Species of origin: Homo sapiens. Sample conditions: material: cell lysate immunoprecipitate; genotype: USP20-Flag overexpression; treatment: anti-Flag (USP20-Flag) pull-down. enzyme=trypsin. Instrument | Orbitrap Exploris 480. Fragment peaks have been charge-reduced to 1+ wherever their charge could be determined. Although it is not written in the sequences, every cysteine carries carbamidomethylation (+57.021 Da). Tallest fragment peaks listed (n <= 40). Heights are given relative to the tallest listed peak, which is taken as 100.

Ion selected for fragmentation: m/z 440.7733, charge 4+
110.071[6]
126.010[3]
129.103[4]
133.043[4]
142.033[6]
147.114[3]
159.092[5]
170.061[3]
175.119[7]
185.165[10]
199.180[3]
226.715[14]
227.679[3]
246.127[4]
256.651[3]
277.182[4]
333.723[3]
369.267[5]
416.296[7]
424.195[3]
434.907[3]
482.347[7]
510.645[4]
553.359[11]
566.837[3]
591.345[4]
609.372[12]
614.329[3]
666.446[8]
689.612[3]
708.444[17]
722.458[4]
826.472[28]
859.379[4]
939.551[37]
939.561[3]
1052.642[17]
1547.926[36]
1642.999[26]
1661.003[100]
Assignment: VLRLPEILCIHLKR
Confidence: 99%
Mass error: -0.8 ppm | Matched intensity: 78% | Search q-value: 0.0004 | Protein: Ubiquitin carboxyl-terminal hydrolase 20 (USP20, Q9Y2K6) | Organism: Homo sapiens
Annotated peaks: y1 +R = 175.12, y3 +LK = 416.30, y4 +H = 553.36, y4 2+ = 277.18, y5 +I = 666.45, y5 2+ = 333.72, y6 +C = 826.47, y7 +L = 939.55, y8 +I = 1052.64, y9 2+ +E = 591.35, y12 +RLP = 1547.93, y13 +L = 1661.00, b3 +VLR = 369.27, b4 +L = 482.35, b6 +PE = 708.44, y13-H2O = 1643.00, a2 = 185.17, H immonium = 110.07, C(cam) immonium = 133.04